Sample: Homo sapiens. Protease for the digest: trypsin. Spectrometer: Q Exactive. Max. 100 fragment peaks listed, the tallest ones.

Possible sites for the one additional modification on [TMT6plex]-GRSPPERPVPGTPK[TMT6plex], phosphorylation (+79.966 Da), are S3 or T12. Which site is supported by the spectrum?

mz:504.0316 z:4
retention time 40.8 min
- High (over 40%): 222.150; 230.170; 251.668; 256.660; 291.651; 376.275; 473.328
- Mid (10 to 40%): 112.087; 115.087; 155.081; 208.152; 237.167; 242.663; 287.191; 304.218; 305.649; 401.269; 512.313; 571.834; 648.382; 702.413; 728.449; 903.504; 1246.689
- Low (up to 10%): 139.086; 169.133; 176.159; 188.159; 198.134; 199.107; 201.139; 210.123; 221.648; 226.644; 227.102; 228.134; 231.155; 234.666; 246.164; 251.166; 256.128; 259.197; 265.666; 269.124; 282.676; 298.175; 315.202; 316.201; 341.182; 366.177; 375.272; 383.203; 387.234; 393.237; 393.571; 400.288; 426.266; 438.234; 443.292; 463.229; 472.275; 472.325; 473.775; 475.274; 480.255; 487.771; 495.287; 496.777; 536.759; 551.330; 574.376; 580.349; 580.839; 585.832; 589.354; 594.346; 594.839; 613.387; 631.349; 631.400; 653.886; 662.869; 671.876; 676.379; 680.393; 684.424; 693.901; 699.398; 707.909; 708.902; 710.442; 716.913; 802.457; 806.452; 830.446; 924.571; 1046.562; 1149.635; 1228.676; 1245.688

It is on S3, making the peptide [TMT6plex]-GRS[Phospho]PPERPVPGTPK[TMT6plex]. The assignment to S3 agrees with b3^2 at 305.649, y11^2 at 702.413 and y5 at 728.449, while the assignment to T12 does not.

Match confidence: 0.99
What each peak is:
y2: 473.328
b3-H3PO4^2: 256.660
y1: 376.275
b2^2: 222.150
whole tag: 230.170
y2^2: 237.167
b3-H3PO4: 512.313
y5: 728.449
b3^2: 305.649
y11^2: 702.413
internal-PG: 155.081
imm R-NH3: 112.087
b1: 287.191
y4: 631.400
y10^2: 653.886
internal-PPER: 480.255
internal-PGT: 256.128
internal-PPERPV: 676.379
y11-NH3^2: 693.901
internal-PER: 383.203
y4^2: 316.201
b2: 443.292
y3: 574.376
b2-NH3: 426.266
y5-H2O: 710.442
y7: 924.571
b9-H3PO4^2: 594.346
internal-PE: 227.102
a1: 259.197
b7-NH3^2: 536.759
internal-TP: 199.107
y4-H2O: 613.387